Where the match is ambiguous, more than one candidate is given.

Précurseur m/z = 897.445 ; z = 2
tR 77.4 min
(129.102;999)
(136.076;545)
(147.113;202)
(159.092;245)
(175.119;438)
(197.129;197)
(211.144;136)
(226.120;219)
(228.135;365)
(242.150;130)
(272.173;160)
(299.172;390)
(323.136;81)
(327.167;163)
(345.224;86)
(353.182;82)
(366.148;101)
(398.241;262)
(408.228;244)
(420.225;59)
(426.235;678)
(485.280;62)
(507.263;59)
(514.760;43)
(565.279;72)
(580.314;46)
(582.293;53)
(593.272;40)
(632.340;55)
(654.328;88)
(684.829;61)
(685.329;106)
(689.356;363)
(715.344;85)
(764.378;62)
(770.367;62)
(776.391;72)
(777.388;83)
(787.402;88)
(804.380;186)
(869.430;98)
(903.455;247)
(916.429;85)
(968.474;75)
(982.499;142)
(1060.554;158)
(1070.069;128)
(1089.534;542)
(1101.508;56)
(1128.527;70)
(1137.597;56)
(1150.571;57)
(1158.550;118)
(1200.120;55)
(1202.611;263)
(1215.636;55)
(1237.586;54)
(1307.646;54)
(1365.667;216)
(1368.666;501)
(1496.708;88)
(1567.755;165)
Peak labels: 147.113 -> y1+ +K; 420.225 -> y3+ +WS; 507.263 -> y4+ +S; 654.328 -> y5+ +F; 916.429 -> y7+ +FD; 1368.666 -> y11+; 684.829 -> y11++; 327.167 -> b3+ +(-17.03)-QSK; 426.235 -> b4+ +V; 129.102 -> y1-H2O+; 408.228 -> b4-H2O+; 299.172 -> a3+; 398.241 -> a4+; 715.344 -> int. PLNQFD; 159.092 -> immonium W
Proposed peptide: (-17.03)-QSKVPLNQFDFSWSK, confident, 99%
Molecular formula: C84H120N20O24; Monoisotopic mass: 1792.8784 Da; Bond coverage: 7 of 14; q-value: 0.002; Source protein: ATP-dependent RNA helicase DDX18 (Ddx18, Q8K363); Species: Mus musculus; Order not fixed by the main ion series: Q1-K3, P5-Q8, F9-D10, W13-S14

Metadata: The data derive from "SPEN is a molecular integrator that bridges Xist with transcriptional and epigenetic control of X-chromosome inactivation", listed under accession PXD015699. The origin of the sample is Mus musculus. Recorded for this sample: material: nuclear extract; extract: GFP-trap immunoprecipitate. Proteins were digested with trypsin. Acquired on Q Exactive HF-X with HCD.